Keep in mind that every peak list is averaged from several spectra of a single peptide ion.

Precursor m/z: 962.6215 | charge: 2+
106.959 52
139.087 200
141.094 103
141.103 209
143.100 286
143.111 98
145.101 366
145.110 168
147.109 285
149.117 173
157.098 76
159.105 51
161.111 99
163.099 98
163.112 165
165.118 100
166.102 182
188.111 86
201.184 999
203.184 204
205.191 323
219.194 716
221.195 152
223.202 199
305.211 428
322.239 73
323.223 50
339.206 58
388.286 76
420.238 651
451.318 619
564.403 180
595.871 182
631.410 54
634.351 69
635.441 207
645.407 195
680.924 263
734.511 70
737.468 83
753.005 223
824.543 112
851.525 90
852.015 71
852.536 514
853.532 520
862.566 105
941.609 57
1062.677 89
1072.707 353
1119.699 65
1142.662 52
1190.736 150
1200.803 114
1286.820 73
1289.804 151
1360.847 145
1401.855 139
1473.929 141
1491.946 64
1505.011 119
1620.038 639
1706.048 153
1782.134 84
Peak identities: y1 451.318; y2 564.403; y3 635.441; y4 734.511; y6 862.566; y8 1072.707; y9 1505.011; y9++ 753.005; b1 420.238; b2 852.536; b4 1062.677; b5 1119.699; b6 1190.736; b6++ 595.871; b7 1289.804; b7++ 645.407; b8 1360.847; b8++ 680.924; b9 1473.929; b9++ 737.468; a2 824.543; internal PLGA 339.206; tag ion 305.211; b2 13C 853.532
Potential peptides:
  (itraq8)-DK(itraq8)PLGAVALK(itraq8) 0.99
Modifications: an iTRAQ 8-plex tag on the N-terminus, an iTRAQ 8-plex tag on K2 and an iTRAQ 8-plex tag on K10
Formula: C67[13C]21H154N21[15N]3O22
Theoretical neutral mass: 1923.2285 Da
Intensity explained: 44%
Backbone bonds with an ion: 8 of 9
Species: Escherichia coli
Residues the ladder does not order: P3-L4

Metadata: Organism of origin: Escherichia coli. Peptide fragmentation: HCD.